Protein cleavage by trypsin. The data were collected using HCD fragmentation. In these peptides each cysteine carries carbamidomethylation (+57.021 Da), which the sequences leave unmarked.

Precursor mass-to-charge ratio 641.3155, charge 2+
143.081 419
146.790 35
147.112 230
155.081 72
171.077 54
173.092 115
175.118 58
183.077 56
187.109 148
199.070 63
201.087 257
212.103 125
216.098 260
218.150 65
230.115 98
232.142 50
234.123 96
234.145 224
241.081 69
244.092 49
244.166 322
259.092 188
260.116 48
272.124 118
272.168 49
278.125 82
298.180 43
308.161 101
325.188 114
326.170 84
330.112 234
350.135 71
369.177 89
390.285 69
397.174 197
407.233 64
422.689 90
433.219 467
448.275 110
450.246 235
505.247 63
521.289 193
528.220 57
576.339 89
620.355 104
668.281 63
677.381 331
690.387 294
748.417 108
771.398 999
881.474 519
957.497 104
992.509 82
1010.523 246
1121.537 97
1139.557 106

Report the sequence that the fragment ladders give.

Neutral precursor mass: 1280.616 Da, from m/z 641.3155 at charge 2+.

y ions, from the C-terminus, starting at water plus a proton (19.018):
y1 147.112: +128.094 = K
y2 234.145: +87.033 = S
y4 448.275: +214.130 = perhaps L/I + T (order unknown)
y5 576.339: +128.064 = Q
y6 677.381: +101.042 = T
y8 881.474: +204.093 = perhaps F + G (order unknown)
y9 1010.523: +129.049 = E
y10 1139.557: +129.034 = E
Last y ion to whole peptide (MH+): 142.07 = perhaps A + A

Series: b; read from: N-terminus; start: a proton (1.007):
b2 143.081: +142.074 = perhaps A + A
b3 272.124: +129.043 = E

Sequence with mass gaps: <gap 142.074>EE<gap 204.093>TQ<gap 214.130>SK.

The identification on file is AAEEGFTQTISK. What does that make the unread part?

142.074 Da is AA, whose residues add up to 142.074.
204.093 Da is GF, whose residues add up to 204.090.
214.130 Da is TI, whose residues add up to 214.132.
Whole peptide: calculated 1280.625 Da, measured 1280.616.

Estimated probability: 0.90
Peak labels: 143.081 = b2 | 147.112 = y1 | 234.145 = y2 | 272.124 = b3 | 448.275 = y4 | 576.339 = y5 | 677.381 = y6 | 881.474 = y8 | 992.509 = y9-H2O | 1010.523 = y9 | 1121.537 = y10-H2O | 1139.557 = y10